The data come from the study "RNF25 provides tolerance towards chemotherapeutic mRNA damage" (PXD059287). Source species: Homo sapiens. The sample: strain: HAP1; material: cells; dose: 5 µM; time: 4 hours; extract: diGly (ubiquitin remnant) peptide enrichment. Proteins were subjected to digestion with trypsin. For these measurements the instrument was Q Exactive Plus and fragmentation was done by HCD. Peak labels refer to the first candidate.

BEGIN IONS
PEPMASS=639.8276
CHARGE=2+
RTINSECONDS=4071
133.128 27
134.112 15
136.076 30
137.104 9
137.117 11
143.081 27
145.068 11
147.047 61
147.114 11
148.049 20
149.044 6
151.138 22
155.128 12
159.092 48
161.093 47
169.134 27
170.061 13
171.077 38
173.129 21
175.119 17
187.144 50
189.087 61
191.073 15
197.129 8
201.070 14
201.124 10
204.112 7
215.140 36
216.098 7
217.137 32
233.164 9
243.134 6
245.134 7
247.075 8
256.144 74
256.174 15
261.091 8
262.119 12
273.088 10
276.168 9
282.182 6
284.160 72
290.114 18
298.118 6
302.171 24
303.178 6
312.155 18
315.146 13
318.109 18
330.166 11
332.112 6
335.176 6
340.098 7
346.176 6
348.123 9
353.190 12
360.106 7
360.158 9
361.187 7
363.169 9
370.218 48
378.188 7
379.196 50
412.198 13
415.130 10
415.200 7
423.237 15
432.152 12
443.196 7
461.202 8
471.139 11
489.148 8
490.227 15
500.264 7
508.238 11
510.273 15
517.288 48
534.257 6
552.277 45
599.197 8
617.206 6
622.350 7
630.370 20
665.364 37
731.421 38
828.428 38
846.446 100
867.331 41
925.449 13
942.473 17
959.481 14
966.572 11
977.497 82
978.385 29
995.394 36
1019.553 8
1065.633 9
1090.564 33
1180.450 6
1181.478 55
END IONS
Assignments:
- y1, 155.128
- y2, 256.174
- y3, 370.218
- y4, 517.288
- y5, 630.370
- y6, 731.421
- y7, 846.446
- y8, 977.497
- y9, 1090.564
- b2, 189.087
- b3, 302.171
- y1-H2O, 137.117
- y3-NH3, 353.190
- y4-NH3, 500.264
- y7-H2O, 828.428
- y8-H2O, 959.481
- b2-H2O, 171.077
- b3-H2O, 284.160
- b4-H2O, 415.200
- a2, 161.093
- int. DTL-H2O, 312.155
- int. DTL, 330.166
- int. MDT, 348.123
- int. LMD, 360.158
- int. FNT, 363.169
Match: STLMDTLFNTK(+8.01)
How sure: 99%
Other contenders: none
Molecular formula: C49[13C]6H91N11[15N]2O19S; Monoisotopic mass: 1277.6417 Da; Precursor error: -0.8 ppm; Matched intensity: 37%; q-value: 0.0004; Observed mass: 1277.641 Da; Order taken from the database: S1-T2